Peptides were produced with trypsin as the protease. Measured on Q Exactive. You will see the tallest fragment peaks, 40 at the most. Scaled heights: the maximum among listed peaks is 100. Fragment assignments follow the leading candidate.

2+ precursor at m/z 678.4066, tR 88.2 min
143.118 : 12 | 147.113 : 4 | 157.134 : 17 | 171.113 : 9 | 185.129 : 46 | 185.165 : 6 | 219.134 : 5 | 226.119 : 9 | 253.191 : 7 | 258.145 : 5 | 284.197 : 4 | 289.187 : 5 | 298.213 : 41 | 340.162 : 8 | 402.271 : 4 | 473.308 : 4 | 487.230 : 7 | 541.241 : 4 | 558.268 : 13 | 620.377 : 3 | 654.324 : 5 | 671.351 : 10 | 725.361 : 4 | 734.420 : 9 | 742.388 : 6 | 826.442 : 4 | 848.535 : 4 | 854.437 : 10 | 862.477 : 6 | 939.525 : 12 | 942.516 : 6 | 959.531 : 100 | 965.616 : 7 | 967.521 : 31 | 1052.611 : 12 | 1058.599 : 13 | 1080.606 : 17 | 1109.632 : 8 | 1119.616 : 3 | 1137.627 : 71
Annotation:
147.113  y1
289.187  y3
402.271  y4
473.308  y5
620.377  y6
734.420  y7
862.477  y8
959.531  y9
1058.599  y10
185.129  b2
298.213  b3
157.134  a2
226.119  internal PQ
340.162  internal PQN
487.230  internal PQNF
558.268  internal PQNFA
671.351  internal PQNFAI
Candidates, best first:
- ALIVPQNFAIAAK | confident
Elemental formula: C64H106N16O16; Calculated mass: 1354.7973 Da; Precursor error: +1.0 ppm; Explained intensity: 54%